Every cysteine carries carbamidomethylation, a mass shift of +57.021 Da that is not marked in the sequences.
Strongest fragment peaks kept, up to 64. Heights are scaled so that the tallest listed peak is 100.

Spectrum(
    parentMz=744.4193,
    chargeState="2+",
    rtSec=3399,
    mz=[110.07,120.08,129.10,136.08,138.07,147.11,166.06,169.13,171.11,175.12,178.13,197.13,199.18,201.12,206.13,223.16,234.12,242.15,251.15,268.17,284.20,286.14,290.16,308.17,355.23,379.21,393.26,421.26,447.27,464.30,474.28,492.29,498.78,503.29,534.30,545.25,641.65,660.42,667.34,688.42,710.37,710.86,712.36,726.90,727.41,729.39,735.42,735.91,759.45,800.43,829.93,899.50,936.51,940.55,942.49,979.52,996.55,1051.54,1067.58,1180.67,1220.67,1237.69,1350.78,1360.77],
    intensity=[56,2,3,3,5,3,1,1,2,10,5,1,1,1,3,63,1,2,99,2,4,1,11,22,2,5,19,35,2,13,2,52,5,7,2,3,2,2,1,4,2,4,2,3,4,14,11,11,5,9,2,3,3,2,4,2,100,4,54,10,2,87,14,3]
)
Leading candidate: HLGIAPVAPETLNR
Estimated probability: 0.99
Molecular formula: C66H110N20O19
Bond coverage: 10 of 13
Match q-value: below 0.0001
Protein match: Glycosyl transferase family 36 (EHO51_07350, A0A3G8M6X2)
Residues: 1027-1040
Stretches of unproven order: P9-E10, T11-N13
Fragment matches: y1 = 175.12, y4 = 503.29, y6 = 729.39, y7 = 800.43, y8 = 899.50, y9 = 996.55, y9++ = 498.78, y10 = 1067.58, y10++ = 534.30, y11 = 1180.67, y12 = 1237.69, y13 = 1350.78, b2 = 251.15, b3 = 308.17, b4 = 421.26, b5 = 492.29, b7 = 688.42, b8 = 759.45, y6-NH3 = 712.36, y9-NH3 = 979.52, y12-NH3 = 1220.67, b3-H2O = 290.16, b5-H2O = 474.28, a2 = 223.16, a4 = 393.26, a5 = 464.30, a7 = 660.42, parent-H2O++ = 735.42, internal PV-CO = 169.13, internal LG = 171.11, internal PV = 197.13, internal GIA = 242.15, internal APV = 268.17, internal LGI = 284.20, internal LGIA = 355.23, imm. H = 110.07, parent-H2O++ 13C = 735.91

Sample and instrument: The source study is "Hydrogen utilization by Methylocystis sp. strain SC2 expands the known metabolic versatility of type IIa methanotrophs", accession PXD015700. Species sampled: Methylocystis hydrogenophila. The sample: strain: SC2; material: cells. enzyme=trypsin. These spectra were measured on Q Exactive.